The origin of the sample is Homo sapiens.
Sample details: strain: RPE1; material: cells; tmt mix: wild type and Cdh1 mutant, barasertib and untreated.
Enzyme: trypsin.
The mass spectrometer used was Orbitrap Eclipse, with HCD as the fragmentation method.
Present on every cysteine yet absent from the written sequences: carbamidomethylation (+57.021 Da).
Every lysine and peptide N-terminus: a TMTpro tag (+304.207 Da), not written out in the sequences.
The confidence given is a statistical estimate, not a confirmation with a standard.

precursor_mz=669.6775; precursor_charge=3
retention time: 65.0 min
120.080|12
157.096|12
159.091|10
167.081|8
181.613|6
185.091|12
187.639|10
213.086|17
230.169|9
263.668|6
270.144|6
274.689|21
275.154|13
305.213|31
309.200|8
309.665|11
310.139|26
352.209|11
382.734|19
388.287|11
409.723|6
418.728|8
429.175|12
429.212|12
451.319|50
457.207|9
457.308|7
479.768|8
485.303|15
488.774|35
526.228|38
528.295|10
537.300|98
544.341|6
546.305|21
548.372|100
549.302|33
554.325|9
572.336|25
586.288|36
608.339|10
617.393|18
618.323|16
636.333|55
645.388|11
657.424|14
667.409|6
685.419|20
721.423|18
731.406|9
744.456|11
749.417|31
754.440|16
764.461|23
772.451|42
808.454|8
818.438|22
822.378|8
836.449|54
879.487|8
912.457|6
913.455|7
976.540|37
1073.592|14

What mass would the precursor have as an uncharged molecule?
The neutral mass is 2006.011 Da, from (m/z − 1.00728) × 3.

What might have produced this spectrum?
PM[Oxidation]SISPPDFS[Phospho]PK (very strong)

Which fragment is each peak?
Imm-F 120.08, int(SP-CO) 157.10, int(SP-H2O) 167.08, int(SP) 185.09, int(PD) 213.09, y2++ 274.69, cleaved tag 305.21, y3-H3PO4++ 309.20, int(PPD) 310.14, y4-H3PO4++ 382.73, y1+ 451.32, int(PPDF) 457.21, b2-CH4SO+ 485.30, y6-H3PO4++ 488.77, y7-H3PO4++ 537.30, y2+ 548.37, b2+ 549.30, b3-CH4SO+ 572.34, y7++ 586.29, a3+ 608.34, y3-H3PO4+ 617.39, b3-H2O+ 618.32, b3+ 636.33, b4-CH4SO+ 685.42, a4+ 721.42, b4-H2O+ 731.41, b4+ 749.42, y4-H3PO4+ 764.46, b5-CH4SO+ 772.45, a5+ 808.45, b5-H2O+ 818.44, b5+ 836.45, y5-H3PO4+ 879.49, y6-H3PO4+ 976.54, y7-H3PO4+ 1073.59

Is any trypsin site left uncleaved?
Zero missed sites.

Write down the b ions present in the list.
b2, b3, b4 and b5.

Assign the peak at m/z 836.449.
m/z: 836.449 | Ion: b5+ | Description: the first 5 residues (PMSIS), charge 1+

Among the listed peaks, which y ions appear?
y1, y2 and y7.